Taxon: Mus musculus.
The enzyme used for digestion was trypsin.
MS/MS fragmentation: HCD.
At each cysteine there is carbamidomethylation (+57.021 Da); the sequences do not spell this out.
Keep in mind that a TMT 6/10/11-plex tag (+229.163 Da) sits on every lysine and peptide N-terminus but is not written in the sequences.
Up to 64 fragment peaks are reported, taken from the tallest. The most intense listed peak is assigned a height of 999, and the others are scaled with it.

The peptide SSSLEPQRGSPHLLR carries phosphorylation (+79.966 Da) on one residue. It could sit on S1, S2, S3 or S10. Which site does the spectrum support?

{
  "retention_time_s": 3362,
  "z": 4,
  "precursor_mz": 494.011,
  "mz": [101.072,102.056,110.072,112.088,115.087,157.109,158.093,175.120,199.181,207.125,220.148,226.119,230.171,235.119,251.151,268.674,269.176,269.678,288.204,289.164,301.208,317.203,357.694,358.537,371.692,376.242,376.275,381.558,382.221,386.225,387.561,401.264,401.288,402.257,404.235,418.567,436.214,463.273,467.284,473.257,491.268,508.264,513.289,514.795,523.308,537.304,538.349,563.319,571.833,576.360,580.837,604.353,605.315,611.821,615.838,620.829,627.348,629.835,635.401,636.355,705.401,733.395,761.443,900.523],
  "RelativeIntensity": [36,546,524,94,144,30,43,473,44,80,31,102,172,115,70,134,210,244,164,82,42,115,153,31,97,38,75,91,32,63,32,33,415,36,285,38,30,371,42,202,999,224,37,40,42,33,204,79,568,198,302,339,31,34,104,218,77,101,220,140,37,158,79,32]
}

Compatible with b3 at 491.268, y8++ at 508.264 and b4 at 604.353: S10. Not compatible: S3. For b2 at 404.235, b3 at 491.268 and b4 at 604.353, S10 gives a match and placement on S2 gives none. Ion(s) b2 at 404.235, b3 at 491.268 and b4 at 604.353: match for S10, no match for S1. The residue carrying it is S10: SSSLEPQRGS[Phospho]PHLLR.

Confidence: 99%
Explained peaks:
Imm-Q	101.072
Imm-E	102.056
Imm-H	110.072
Imm-R-NH3	112.088
y1-H2O	157.109
y1-NH3	158.093
y1	175.120
internal-PH-CO	207.125
internal-PQ	226.119
cleaved tag	230.171
internal-PH	235.119
internal-HL	251.151
y4++	269.678
y2	288.204
b1	317.203
a2	376.242
internal-PQR	382.221
b2-H2O	386.225
y3	401.288
b2	404.235
a3	463.273
b3-H2O	473.257
b3	491.268
y8++	508.264
y9-H3PO4++	523.308
y4	538.349
y10-H3PO4++	571.833
a4	576.360
b4	604.353
y10-H2O++	611.821
y5	635.401
y11-H3PO4++	636.355
a5	705.401
b5	733.395
y7-H3PO4	761.443